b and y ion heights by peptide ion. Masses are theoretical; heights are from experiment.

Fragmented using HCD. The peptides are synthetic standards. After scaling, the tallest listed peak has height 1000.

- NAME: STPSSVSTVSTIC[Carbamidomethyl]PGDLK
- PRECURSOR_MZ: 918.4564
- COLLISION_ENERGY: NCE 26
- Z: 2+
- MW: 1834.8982
Product m/z | Relative | ion
--- | --- | ---
147.113 | 14 | y1+
260.197 | 54 | y2+
373.172 | 37 | b4+
529.298 | 233 | y5+
559.272 | 66 | b6+
689.329 | 267 | y6+
802.413 | 90 | y7+
824.417 | 1000 | y16++
846.420 | 47 | b9+
874.940 | 16 | y17++
903.460 | 98 | y8+
990.492 | 476 | y9+
1089.561 | 144 | y10+
1190.609 | 117 | y11+
1277.641 | 355 | y12+
1307.615 | 15 | b13+
1376.709 | 63 | y13+
1463.741 | 17 | y14+

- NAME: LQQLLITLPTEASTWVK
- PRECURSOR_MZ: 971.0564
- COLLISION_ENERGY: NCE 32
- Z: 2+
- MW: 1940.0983
Product m/z | Relative | ion
--- | --- | ---
147.113 | 19 | y1+
242.150 | 468 | b2+
246.181 | 18 | y2+
370.208 | 513 | b3+
432.261 | 99 | y3+
483.293 | 294 | b4+
533.308 | 90 | y4+
596.377 | 232 | b5+
620.340 | 103 | y5+
691.377 | 104 | y6+
709.461 | 40 | b6+
810.508 | 39 | b7+
820.420 | 57 | y7+
921.468 | 34 | y8+
1018.520 | 1000 | y9+
1131.604 | 246 | y10+
1232.652 | 630 | y11+
1345.736 | 422 | y12+
1458.820 | 239 | y13+
1571.904 | 84 | y14+
1699.963 | 13 | y15+

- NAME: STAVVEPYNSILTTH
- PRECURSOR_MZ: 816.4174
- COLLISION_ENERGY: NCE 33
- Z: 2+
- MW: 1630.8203
Product m/z | Relative | ion
--- | --- | ---
156.077 | 260 | y1+
189.087 | 123 | b2+
257.124 | 185 | y2+
260.124 | 985 | b3+
358.172 | 288 | y3+
359.193 | 1000 | b4+
458.261 | 154 | b5+
471.256 | 413 | y4+
474.743 | 4 | y8++
523.269 | 147 | y9++
584.340 | 81 | y5+
587.304 | 22 | b6+
587.791 | 7 | y10++
671.372 | 114 | y6+
785.415 | 103 | y7+
948.479 | 47 | y8+
1045.531 | 568 | y9+
1174.574 | 178 | y10+
1273.642 | 192 | y11+
1274.663 | 81 | b12+
1372.711 | 23 | y12+
1443.748 | 9 | y13+

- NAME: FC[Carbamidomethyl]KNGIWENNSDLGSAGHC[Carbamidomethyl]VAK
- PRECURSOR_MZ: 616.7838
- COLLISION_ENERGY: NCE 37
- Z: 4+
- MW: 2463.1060
Product m/z | Relative | ion
--- | --- | ---
147.113 | 384 | y1+
159.113 | 122 | y3++
218.150 | 359 | y2+
308.106 | 328 | b2+
317.218 | 124 | y3+
336.168 | 56 | y6++
371.687 | 99 | y7++
415.203 | 188 | y8++
443.714 | 364 | y9++
453.718 | 96 | b7++
477.249 | 411 | y4+
500.256 | 244 | y10++
518.239 | 96 | b8++
557.769 | 102 | y11++
601.285 | 168 | y12++
607.266 | 110 | b5+
614.308 | 208 | y5+
658.307 | 149 | y13++
671.329 | 502 | y6+
715.328 | 81 | y14++
720.350 | 325 | b6+
742.366 | 382 | y7+
779.849 | 80 | y15++
829.398 | 337 | y8+
886.420 | 1000 | y9+
999.504 | 286 | y10+
1114.531 | 125 | y11+
1201.563 | 104 | y12+

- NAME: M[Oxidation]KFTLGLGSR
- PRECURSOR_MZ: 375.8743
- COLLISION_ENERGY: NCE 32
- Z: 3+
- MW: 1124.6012
Product m/z | Relative | ion
--- | --- | ---
131.579 | 2 | y2++
160.090 | 4 | y3++
175.119 | 225 | y1+
216.632 | 80 | y4++
262.151 | 64 | y2+
276.138 | 81 | b2+
301.685 | 7 | y6++
319.172 | 1000 | y3+
319.173 | 1000 | b5++
423.206 | 60 | b3+
432.257 | 216 | y4+
489.278 | 760 | y5+
524.254 | 148 | b4+
602.362 | 37 | y6+
637.338 | 46 | b5+
694.359 | 47 | b6+
703.410 | 5 | y7+
850.478 | 4 | y8+

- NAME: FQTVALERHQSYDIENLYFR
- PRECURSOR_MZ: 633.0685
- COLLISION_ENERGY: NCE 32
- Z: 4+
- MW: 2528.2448
Product m/z | Relative | ion
--- | --- | ---
175.119 | 294 | y1+
276.134 | 280 | b2+
322.187 | 108 | y2+
485.251 | 749 | y3+
598.335 | 316 | y4+
649.336 | 86 | b11++
712.378 | 553 | y5+
718.364 | 73 | y17+++
788.381 | 1000 | b13++
841.420 | 344 | y6+
844.923 | 284 | b14++
909.444 | 119 | b15++
966.466 | 255 | b16++
1027.508 | 243 | y16++